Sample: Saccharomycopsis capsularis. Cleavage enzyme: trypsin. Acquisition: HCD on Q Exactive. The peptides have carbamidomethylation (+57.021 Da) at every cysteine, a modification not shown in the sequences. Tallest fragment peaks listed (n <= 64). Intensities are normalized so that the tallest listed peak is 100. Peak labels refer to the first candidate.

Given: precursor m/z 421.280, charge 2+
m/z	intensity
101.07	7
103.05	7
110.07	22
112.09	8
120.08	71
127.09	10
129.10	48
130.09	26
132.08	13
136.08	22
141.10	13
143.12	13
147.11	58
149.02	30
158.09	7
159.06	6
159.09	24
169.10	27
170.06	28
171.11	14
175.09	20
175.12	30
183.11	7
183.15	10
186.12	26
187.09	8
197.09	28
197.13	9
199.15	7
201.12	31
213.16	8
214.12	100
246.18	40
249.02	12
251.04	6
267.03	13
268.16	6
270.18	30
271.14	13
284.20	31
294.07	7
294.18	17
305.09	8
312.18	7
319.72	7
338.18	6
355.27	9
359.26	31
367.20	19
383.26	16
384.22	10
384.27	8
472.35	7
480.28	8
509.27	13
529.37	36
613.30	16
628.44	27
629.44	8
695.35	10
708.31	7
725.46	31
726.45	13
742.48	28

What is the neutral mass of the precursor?
Neutral mass: 840.545 Da; formula: (m/z − 1.00728) × 2.

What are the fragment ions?
y1-H2O = 129.10, y1-NH3 = 130.09, y1 = 147.11, a2 = 186.12, b2-NH3 = 197.09, b2 = 214.12, y2 = 246.18, internal VGI = 270.18, internal NVG = 271.14, internal GIL = 284.20, y3 = 359.26, internal VGIL = 383.26, internal NVGI = 384.22, y4 = 472.35, y5 = 529.37, y6 = 628.44, y7-NH3 = 725.46, y7 = 742.48

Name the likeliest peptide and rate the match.
VNVGILVK (99%)

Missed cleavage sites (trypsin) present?
Missed cleavages: none.

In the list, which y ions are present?
y1, y2, y3, y4, y5, y6 and y7.

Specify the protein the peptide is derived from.
Svf1 protein (DASC09_008670, A0AAV5QG00, Saccharomycopsis crataegensis), residues 255 to 262.